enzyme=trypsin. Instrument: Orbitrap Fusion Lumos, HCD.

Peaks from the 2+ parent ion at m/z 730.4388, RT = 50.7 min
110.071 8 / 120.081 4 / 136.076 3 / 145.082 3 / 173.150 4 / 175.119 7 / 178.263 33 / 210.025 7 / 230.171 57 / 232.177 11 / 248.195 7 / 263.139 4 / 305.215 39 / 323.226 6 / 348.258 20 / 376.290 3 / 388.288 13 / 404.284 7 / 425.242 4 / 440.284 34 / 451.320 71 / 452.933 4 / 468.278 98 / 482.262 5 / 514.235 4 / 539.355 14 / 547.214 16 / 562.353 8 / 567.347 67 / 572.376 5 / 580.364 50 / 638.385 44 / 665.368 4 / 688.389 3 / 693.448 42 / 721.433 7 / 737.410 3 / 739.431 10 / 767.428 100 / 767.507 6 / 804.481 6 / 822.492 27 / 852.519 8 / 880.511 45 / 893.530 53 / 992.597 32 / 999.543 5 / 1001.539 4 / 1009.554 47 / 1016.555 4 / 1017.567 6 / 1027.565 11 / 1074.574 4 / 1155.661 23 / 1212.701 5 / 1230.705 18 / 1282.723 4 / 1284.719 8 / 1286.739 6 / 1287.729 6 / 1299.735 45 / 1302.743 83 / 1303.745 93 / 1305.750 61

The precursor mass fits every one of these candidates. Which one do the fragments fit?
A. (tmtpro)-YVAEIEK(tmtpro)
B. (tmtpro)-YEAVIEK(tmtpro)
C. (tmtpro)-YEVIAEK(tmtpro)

Candidate A: (tmtpro)-YVAEIEK(tmtpro).

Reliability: 0.99
What each peak is:
- 451.320: y1
- 580.364: y2
- 693.448: y3
- 822.492: y4
- 893.530: y5
- 992.597: y6
- 468.278: b1
- 567.347: b2
- 638.385: b3
- 767.428: b4
- 880.511: b5
- 1009.554: b6
- 562.353: y2-18
- 804.481: y4-18
- 440.284: a1
- 539.355: a2
- 739.431: a4
- 852.519: a5
- 721.433: parent-18^2+
- 136.076: immonium Y
- 305.215: cleaved tag